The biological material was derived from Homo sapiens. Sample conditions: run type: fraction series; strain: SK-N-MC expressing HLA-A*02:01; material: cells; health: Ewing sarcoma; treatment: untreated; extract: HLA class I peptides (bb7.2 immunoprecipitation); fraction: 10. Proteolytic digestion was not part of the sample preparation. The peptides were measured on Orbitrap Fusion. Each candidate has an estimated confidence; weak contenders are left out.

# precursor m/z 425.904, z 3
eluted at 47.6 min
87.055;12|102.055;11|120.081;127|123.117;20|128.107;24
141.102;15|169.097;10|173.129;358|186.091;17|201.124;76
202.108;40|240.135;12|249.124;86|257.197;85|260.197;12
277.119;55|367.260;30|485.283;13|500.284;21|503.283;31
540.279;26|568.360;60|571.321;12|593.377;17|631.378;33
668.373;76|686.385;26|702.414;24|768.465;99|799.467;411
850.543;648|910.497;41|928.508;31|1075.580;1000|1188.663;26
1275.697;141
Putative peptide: SIFEPAKGGEKL [very strong]
Chemical formula: C58H94N14O18
Monoisotopic mass: 1274.6871 Da
Backbone bonds with an ion: 8 of 11
Taxon: Homo sapiens
Observed mass: 1274.690 Da
What each peak is:
87.055;12 (?)|102.055;11 (immonium E)|120.081;127 (immonium F)|123.117;20 (?)|128.107;24 (?)
141.102;15 (internal PA-28)|169.097;10 (internal PA)|173.129;358 (a2)|186.091;17 (?)|201.124;76 (b2)
202.108;40 (?)|240.135;12 (?)|249.124;86 (internal FE-28)|257.197;85 (?)|260.197;12 (y2)
277.119;55 (internal FE)|367.260;30 (?)|485.283;13 (?)|500.284;21 (?)|503.283;31 (y5)
540.279;26 (internal PAKGGE)|568.360;60 (?)|571.321;12 (?)|593.377;17 (?)|631.378;33 (y6)
668.373;76 (?)|686.385;26 (?)|702.414;24 (y7)|768.465;99 (?)|799.467;411 (y8)
850.543;648 (?)|910.497;41 (y9-18)|928.508;31 (y9)|1075.580;1000 (y10)|1188.663;26 (y11)
1275.697;141 (p)